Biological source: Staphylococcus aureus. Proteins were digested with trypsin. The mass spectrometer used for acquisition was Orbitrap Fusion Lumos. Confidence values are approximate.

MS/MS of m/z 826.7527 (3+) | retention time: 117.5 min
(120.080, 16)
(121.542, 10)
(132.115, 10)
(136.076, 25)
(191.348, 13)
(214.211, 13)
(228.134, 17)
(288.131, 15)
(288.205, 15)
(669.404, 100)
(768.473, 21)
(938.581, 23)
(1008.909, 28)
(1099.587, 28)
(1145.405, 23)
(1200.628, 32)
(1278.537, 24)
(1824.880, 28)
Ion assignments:
mz,ion
669.404,y6
768.473,y7 +V
938.581,y9 +IG
1278.537,b11
228.134,internal IN
136.076,immonium Y
Top candidate: ALLEGEYEEEDVYIGVPAVINR (toss-up)